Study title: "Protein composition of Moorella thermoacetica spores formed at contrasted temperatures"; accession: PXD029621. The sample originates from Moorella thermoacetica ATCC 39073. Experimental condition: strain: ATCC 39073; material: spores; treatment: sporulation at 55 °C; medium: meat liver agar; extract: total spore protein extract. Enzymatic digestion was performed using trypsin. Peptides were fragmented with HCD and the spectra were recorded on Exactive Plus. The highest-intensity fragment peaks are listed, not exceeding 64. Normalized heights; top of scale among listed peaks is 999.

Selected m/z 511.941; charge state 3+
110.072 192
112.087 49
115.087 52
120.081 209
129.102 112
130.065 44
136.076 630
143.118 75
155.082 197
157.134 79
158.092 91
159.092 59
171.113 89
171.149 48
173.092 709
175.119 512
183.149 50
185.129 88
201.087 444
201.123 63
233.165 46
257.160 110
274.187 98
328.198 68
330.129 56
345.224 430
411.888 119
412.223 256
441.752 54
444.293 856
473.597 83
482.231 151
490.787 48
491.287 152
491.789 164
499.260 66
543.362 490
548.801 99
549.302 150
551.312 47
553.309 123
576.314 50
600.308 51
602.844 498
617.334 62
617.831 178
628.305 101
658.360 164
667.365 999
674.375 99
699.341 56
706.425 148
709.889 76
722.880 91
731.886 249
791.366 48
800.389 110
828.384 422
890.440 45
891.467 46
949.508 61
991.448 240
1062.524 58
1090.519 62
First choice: AEEVRNEYVVAVR
Confidence in the match: 99%
Close rivals: none in contention
PTMs: none; Formula: C66H108N20O22; Monoisotopic mass: 1532.7947 Da; Matched intensity: 71%; Bonds covered: 12 of 12
Peak labels: immonium R-NH3 (112.087), immonium Y (136.076), internal-VA-CO (143.118), y_1-NH3 (158.092), internal-VA (171.113), a_2 (173.092), y_1 (175.119), b_2 (201.087), y_2-NH3 (257.160), y_2 (274.187), y_3-NH3 (328.198), b_3 (330.129), y_3 (345.224), y_4 (444.293), internal-EVRN (499.260), y_5 (543.362), y_9++ (553.309), y_10++ (602.844), y_11-H2O++ (658.360), y_11++ (667.365), b_6 (699.341), y_6 (706.425), y_12-H2O++ (722.880), y_12++ (731.886), a_7 (800.389), b_7 (828.384), y_8 (949.508), b_8 (991.448), a_9 (1062.524), b_9 (1090.519)